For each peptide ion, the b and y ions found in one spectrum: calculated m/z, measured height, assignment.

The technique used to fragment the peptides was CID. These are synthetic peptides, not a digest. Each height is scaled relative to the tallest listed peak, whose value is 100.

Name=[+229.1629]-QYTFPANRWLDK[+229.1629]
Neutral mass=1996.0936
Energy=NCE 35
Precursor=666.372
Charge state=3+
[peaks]
358.229 : 10 (b(1));
376.276 : 42 (y(1));
473.787 : 3 (y(5)++);
491.303 : 13 (y(2));
521.292 : 7 (b(2));
604.387 : 35 (y(3));
614.854 : 11 (y(8)++);
622.340 : 9 (b(3));
688.388 : 4 (y(9)++);
697.364 : 5 (b(9)++);
738.912 : 12 (y(10)++);
753.906 : 8 (b(10)++);
769.408 : 20 (b(4));
790.466 : 19 (y(4));
811.420 : 100 (b(11)++);
820.443 : 51 (y(11)++);
937.498 : 4 (b(6));
1051.541 : 2 (b(7));
1228.700 : 2 (y(8))
//

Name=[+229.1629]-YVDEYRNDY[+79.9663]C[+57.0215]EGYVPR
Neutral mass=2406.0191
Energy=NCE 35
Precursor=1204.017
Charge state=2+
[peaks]
371.240 : 1 (y(3));
393.234 : 3 (b(1));
492.302 : 4 (b(2));
534.303 : 1 (y(4));
591.325 : 21 (y(5));
607.329 : 35 (b(3));
720.367 : 2 (y(6));
736.371 : 8 (b(4));
754.803 : 3 (y(11)++);
844.337 : 4 (b(10)++);
880.398 : 1 (y(7));
899.435 : 3 (b(5));
900.856 : 5 (y(13)++);
937.369 : 1 (b(12)++);
958.369 : 5 (y(14)++);
1007.904 : 5 (y(15)++);
1018.900 : 3 (b(13)++);
1055.536 : 6 (b(6));
1068.435 : 7 (b(14)++);
1116.961 : 7 (b(15)++);
1123.428 : 100 (y(8));
1169.579 : 8 (b(7));
1238.455 : 7 (y(9));
1284.606 : 38 (b(8));
1352.498 : 4 (y(10));
1508.599 : 2 (y(11));
1527.635 : 1 (b(9));
1671.662 : 3 (y(12));
1800.705 : 9 (y(13));
1816.709 : 10 (b(11))
//

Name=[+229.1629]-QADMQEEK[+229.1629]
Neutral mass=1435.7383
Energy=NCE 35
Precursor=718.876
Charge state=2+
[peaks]
358.229 : 16 (b(1));
376.276 : 36 (y(1));
429.266 : 11 (b(2));
447.234 : 7 (y(5)++);
504.747 : 13 (y(6)++);
505.318 : 29 (y(2));
544.293 : 100 (b(3));
634.361 : 8 (y(3));
675.333 : 32 (b(4));
762.419 : 7 (y(4));
803.392 : 12 (b(5));
893.460 : 98 (y(5));
932.435 : 21 (b(6));
1008.487 : 18 (y(6));
1061.477 : 21 (b(7));
1079.524 : 37 (y(7))
//

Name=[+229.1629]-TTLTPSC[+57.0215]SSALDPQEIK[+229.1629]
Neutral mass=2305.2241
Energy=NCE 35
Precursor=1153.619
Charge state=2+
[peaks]
331.218 : 2 (b(1));
376.276 : 8 (y(1));
432.266 : 3 (b(2));
489.360 : 5 (y(2));
545.350 : 9 (b(3));
618.402 : 2 (y(3));
646.397 : 20 (b(4));
658.867 : 2 (y(10)++);
746.461 : 34 (y(4));
830.482 : 8 (b(6));
843.514 : 100 (y(5));
958.541 : 11 (y(6));
988.514 : 5 (y(16)++);
990.513 : 5 (b(7));
1071.625 : 5 (y(7));
1077.545 : 3 (b(8));
1229.694 : 6 (y(9));
1235.614 : 3 (b(10));
1316.726 : 2 (y(10));
1348.698 : 8 (b(11));
1463.725 : 94 (b(12));
1476.757 : 3 (y(11));
1660.841 : 23 (y(13));
1761.889 : 5 (y(14));
1817.879 : 3 (b(15));
1930.963 : 9 (b(16))
//

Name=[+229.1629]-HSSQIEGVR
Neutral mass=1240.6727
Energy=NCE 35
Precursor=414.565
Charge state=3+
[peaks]
175.119 : 18 (y(1));
184.118 : 4 (b(1)++);
227.634 : 6 (b(2)++);
230.629 : 20 (y(4)++);
271.150 : 12 (b(3)++);
274.187 : 2 (y(2));
287.171 : 10 (y(5)++);
331.209 : 33 (y(3));
335.180 : 49 (b(4)++);
351.201 : 10 (y(6)++);
367.229 : 20 (b(1));
391.722 : 33 (b(5)++);
394.717 : 100 (y(7)++);
438.233 : 4 (y(8)++);
454.261 : 8 (b(2));
456.243 : 31 (b(6)++);
460.251 : 65 (y(4));
484.754 : 27 (b(7)++);
541.293 : 18 (b(3));
573.336 : 39 (y(5));
669.352 : 16 (b(4));
701.394 : 12 (y(6))
//

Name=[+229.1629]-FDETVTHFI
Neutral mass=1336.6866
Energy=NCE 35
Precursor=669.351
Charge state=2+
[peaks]
279.170 : 4 (y(2));
377.239 : 1 (b(1));
416.229 : 8 (y(3));
492.266 : 12 (b(2));
517.277 : 8 (y(4));
530.269 : 100 (b(7)++);
603.803 : 76 (b(8)++);
616.345 : 4 (y(5));
621.308 : 9 (b(3));
717.393 : 2 (y(6));
722.356 : 7 (b(4));
821.424 : 22 (b(5));
846.436 : 4 (y(7));
922.472 : 45 (b(6));
1059.531 : 7 (b(7))
//

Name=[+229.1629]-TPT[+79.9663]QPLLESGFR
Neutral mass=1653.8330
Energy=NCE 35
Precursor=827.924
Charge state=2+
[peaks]
322.187 : 1 (y(2));
331.218 : 43 (b(1));
354.687 : 1 (y(6)++);
379.209 : 3 (y(3));
411.229 : 5 (y(7)++);
428.271 : 5 (b(2));
466.241 : 29 (y(4));
523.785 : 5 (y(9)++);
595.283 : 13 (y(5));
609.285 : 9 (b(3));
614.292 : 6 (y(10)++);
662.818 : 6 (y(11)++);
708.367 : 13 (y(6));
737.343 : 13 (b(4));
821.452 : 2 (y(7));
834.396 : 3 (b(5));
918.504 : 73 (y(8));
947.480 : 6 (b(6));
1046.563 : 100 (y(9));
1060.564 : 6 (b(7));
1189.607 : 14 (b(8));
1227.577 : 32 (y(10));
1276.639 : 2 (b(9));
1324.630 : 20 (y(11));
1480.729 : 10 (b(11))
//

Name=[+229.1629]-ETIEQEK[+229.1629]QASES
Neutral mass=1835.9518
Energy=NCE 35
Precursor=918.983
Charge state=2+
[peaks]
359.213 : 6 (b(1));
460.260 : 8 (b(2));
573.345 : 10 (b(3));
632.815 : 4 (y(9)++);
658.877 : 14 (b(7)++);
689.357 : 4 (y(10)++);
702.387 : 24 (b(4));
722.906 : 33 (b(8)++);
739.880 : 6 (y(11)++);
758.425 : 43 (b(9)++);
801.941 : 37 (b(10)++);
830.446 : 16 (b(5));
866.462 : 100 (b(11)++);
878.478 : 27 (y(6));
959.488 : 24 (b(6));
1007.521 : 8 (y(7));
1135.579 : 12 (y(8));
1264.622 : 18 (y(9));
1316.746 : 6 (b(7));
1377.706 : 6 (y(10));
1478.754 : 12 (y(11))
//

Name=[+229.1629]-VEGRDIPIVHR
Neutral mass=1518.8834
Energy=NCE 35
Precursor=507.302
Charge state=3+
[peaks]
156.593 : 2 (y(2)++);
175.119 : 39 (y(1));
311.195 : 3 (y(5)++);
312.178 : 5 (y(2));
329.239 : 6 (b(1));
336.206 : 11 (b(4)++);
367.737 : 3 (y(6)++);
393.719 : 58 (b(5)++);
411.246 : 9 (y(3));
450.261 : 15 (b(6)++);
458.281 : 53 (b(2));
498.787 : 21 (b(7)++);
515.303 : 5 (b(3));
524.330 : 8 (y(4));
531.812 : 100 (y(9)++);
555.329 : 18 (b(8)++);
596.333 : 5 (y(10)++);
604.864 : 44 (b(9)++);
621.383 : 32 (y(5));
671.404 : 5 (b(4));
673.393 : 86 (b(10)++);
734.467 : 17 (y(6));
786.431 : 3 (b(5));
849.494 : 6 (y(7));
1208.720 : 8 (b(9))
//

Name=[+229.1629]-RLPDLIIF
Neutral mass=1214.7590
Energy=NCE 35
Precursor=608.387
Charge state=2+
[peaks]
279.170 : 7 (y(2));
356.221 : 57 (b(4)++);
386.271 : 3 (b(1));
412.763 : 25 (b(5)++);
469.305 : 82 (b(6)++);
499.355 : 2 (b(2));
525.847 : 100 (b(7)++);
711.435 : 10 (b(4));
717.418 : 1 (y(6));
824.519 : 13 (b(5));
937.603 : 43 (b(6));
1050.687 : 4 (b(7))
//

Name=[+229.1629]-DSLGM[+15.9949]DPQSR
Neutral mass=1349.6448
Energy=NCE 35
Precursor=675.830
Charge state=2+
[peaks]
345.197 : 4 (b(1));
487.262 : 100 (y(4));
545.313 : 1 (b(3));
602.335 : 1 (b(4));
864.397 : 57 (b(6));
1006.462 : 4 (y(9))
//

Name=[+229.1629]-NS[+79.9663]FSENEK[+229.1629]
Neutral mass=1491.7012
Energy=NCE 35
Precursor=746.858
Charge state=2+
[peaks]
344.213 : 14 (b(1));
376.276 : 38 (y(1));
505.318 : 13 (y(2));
511.211 : 14 (b(2));
619.361 : 51 (y(3));
658.280 : 2 (b(3));
835.436 : 49 (y(5));
874.355 : 9 (b(5));
982.504 : 100 (y(6));
988.397 : 6 (b(6));
1117.440 : 13 (b(7));
1149.503 : 5 (y(7))
//